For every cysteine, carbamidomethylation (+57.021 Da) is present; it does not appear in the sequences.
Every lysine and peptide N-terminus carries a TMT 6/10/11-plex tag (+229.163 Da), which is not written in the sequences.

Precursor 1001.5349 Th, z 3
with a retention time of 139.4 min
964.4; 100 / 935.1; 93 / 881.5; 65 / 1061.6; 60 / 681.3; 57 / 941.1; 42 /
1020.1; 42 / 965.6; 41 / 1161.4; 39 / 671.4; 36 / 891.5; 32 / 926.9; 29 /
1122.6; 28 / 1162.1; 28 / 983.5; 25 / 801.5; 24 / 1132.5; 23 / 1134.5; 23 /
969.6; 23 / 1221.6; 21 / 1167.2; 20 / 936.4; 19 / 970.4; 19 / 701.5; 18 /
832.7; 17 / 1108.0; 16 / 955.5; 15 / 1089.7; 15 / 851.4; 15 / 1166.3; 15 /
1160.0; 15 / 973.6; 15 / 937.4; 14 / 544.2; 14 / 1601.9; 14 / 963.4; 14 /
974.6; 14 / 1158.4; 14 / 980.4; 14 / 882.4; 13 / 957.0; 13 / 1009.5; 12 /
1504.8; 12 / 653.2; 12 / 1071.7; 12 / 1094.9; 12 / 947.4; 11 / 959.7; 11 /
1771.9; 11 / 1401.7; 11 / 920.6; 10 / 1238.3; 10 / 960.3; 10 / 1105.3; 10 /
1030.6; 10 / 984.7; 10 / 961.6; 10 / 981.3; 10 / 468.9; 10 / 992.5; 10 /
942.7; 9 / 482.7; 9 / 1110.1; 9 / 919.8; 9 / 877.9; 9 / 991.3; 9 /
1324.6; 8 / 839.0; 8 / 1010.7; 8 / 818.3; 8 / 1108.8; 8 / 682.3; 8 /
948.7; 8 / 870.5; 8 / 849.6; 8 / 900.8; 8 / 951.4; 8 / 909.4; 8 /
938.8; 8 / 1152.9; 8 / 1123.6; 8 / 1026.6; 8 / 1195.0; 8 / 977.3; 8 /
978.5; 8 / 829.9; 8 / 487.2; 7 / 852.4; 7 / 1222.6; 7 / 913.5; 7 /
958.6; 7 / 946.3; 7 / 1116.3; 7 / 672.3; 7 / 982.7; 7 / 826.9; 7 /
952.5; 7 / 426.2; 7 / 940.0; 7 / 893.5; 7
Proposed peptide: GEAGHP[Oxidation]GLP[Oxidation]GPP[Oxidation]GPPGEVIQPLPIQASR
Est. probability: 70%
Alternatives: none in contention
Assignments:
m/z 671.4: y6
m/z 881.5: y8
m/z 1009.5: y9
m/z 1122.6: y10
m/z 1221.6: y11
m/z 1504.8: y14
m/z 1601.9: y15
m/z 801.5: y15^2+
m/z 829.9: y16^2+
m/z 1771.9: y17
m/z 935.1: y18^2+
m/z 963.4: y19^2+
m/z 1020.1: y20^2+
m/z 1105.3: y22^2+
m/z 1161.4: y23^2+
m/z 487.2: b3
m/z 544.2: b4
m/z 681.3: b5
m/z 851.4: b7
m/z 426.2: b7^2+
m/z 964.4: b8
m/z 482.7: b8^2+
m/z 1134.5: b10
m/z 1401.7: b13
m/z 701.5: b13^2+
m/z 826.9: b16^2+
m/z 891.5: b17^2+
m/z 941.1: b18^2+
m/z 1061.6: b20^2+
m/z 1110.1: b21^2+
m/z 992.5: y9-NH3
m/z 936.4: a8
m/z 672.3: y6 M+1
m/z 682.3: b5 M+1
m/z 852.4: b7 M+1
m/z 882.4: y8 M+1
m/z 965.6: b8 M+1
m/z 1010.7: y9 M+1
m/z 1123.6: y10 M+1
m/z 1222.6: y11 M+1

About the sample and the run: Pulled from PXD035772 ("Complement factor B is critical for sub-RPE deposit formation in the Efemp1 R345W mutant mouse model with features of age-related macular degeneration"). The biological source of the sample is Mus musculus. Whole eyes minus lens; reduction, alkylation, ethanol-chloroform precipitation, trypsin digestion, TMT11 labelling, pooled, high-pH reversed-phase fractionation into 12 fractions, SPS-MS3 on Orbitrap Fusion Lumos. Protein digestion was performed with trypsin. Data were collected with CID fragmentation on Orbitrap Fusion Lumos. Fragments were measured at unit resolution, so match them within 0.5 m/z.